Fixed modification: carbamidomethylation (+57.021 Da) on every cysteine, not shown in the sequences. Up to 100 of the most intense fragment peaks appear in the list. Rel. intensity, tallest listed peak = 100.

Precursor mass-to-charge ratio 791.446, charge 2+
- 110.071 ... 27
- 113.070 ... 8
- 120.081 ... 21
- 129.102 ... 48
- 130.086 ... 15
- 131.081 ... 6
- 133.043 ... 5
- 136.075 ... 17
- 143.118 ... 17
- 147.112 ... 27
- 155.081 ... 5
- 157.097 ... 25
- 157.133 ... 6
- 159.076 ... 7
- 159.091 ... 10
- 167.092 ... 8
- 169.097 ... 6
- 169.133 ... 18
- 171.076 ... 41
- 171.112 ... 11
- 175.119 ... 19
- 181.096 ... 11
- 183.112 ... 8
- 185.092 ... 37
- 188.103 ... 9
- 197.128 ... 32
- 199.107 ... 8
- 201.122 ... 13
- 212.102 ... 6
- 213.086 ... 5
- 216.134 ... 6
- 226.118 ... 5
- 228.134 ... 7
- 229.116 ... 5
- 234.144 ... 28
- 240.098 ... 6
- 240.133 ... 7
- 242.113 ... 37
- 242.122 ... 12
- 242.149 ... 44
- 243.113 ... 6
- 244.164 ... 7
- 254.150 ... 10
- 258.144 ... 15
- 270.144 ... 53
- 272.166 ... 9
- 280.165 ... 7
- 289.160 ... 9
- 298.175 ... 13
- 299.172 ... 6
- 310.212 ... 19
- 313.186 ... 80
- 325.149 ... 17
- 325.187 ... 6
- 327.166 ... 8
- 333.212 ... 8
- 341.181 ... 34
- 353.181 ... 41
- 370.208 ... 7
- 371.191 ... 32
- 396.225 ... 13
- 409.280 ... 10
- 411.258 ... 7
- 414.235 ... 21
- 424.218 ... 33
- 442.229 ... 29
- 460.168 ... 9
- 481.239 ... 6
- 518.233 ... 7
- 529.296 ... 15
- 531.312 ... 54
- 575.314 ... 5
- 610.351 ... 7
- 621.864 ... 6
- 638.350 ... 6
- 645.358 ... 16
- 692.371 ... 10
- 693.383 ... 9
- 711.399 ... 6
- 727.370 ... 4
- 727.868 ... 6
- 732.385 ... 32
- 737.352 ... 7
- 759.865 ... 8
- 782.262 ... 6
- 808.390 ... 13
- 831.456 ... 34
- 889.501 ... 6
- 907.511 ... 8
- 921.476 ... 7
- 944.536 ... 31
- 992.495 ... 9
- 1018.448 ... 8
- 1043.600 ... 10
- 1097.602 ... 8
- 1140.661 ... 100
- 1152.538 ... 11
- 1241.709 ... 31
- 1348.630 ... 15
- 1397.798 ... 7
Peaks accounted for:
129.102,y1-H2O
130.086,y1-NH3
147.112,y1
157.097,a2
185.092,b2
216.134,y2-H2O
234.144,y2
240.133,int. GVT-H2O
242.113,b3
258.144,int. GVT
270.144,int. P(ox)GV
280.165,int. VTP-H2O
298.175,int. VTP
310.212,int. PVI
313.186,a4
333.212,y3
341.181,b4
371.191,int. P(ox)GVT
409.280,int. PVIV
411.258,int. TPVI
414.235,a5
424.218,b5-H2O
442.229,b5
531.312,y5
610.351,a7
638.350,b7
645.358,y6
732.385,y7
831.456,y8
944.536,y9
1043.600,y10
1140.661,y11
1241.709,y12
1397.798,y14
Call: AP(ox)GVTPVIVSNPTVSK (75%)
Precursor neutral mass: 1580.877 Da

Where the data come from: Source species: Phaeodactylum tricornutum. Peptides were produced with trypsin as the protease. MS/MS acquired on Q Exactive Plus.